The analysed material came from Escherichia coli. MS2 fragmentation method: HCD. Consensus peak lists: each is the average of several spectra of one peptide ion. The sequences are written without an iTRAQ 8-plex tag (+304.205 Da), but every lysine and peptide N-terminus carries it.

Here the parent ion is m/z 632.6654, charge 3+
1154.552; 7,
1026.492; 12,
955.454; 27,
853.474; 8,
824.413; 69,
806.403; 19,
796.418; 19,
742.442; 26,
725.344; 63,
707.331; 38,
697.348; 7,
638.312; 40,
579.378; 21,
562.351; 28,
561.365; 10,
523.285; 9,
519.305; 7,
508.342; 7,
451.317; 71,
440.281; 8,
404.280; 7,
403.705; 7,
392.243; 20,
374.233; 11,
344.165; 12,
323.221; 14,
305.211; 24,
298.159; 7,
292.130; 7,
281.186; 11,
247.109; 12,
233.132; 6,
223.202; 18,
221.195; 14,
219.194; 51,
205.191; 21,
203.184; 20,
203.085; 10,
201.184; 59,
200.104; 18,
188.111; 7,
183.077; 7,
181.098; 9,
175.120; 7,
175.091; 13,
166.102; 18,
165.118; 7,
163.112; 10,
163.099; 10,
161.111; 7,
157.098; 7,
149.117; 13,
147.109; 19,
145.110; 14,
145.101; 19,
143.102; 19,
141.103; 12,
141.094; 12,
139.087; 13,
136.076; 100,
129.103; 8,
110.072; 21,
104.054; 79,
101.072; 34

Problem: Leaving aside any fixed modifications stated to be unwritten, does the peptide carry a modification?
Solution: Negative.

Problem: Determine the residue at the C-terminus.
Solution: That is lysine (K).

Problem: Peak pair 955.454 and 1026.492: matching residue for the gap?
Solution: Subtraction gives 71.038, which matches the residue mass of alanine (A) (71.037).

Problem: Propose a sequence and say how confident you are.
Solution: SMDSVMAQYQK (very strong, 99%)

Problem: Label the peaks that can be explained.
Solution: 101.07 = imm(Q); 104.05 = imm(M); 136.08 = imm(Y); 175.09 = int(MA-CO); 200.10 = int(AQ); 203.09 = int(MA); 292.13 = int(QY); 305.21 = tag ion; 392.24 = b(1); 451.32 = y(1); 523.29 = b(2); 561.37 = y(2)-H2O; 562.35 = y(2)-NH3; 579.38 = y(2); 638.31 = b(3); 697.35 = a(4); 707.33 = b(4)-H2O; 725.34 = b(4); 742.44 = y(3); 796.42 = a(5); 806.40 = b(5)-H2O; 824.41 = b(5); 853.47 = y(4)-NH3; 955.45 = b(6); 1026.49 = b(7); 1154.55 = b(8)

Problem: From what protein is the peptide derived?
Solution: Uridine kinase (udk, P0A8F4), residues 160 to 170.

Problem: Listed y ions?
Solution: y1, y2 and y3.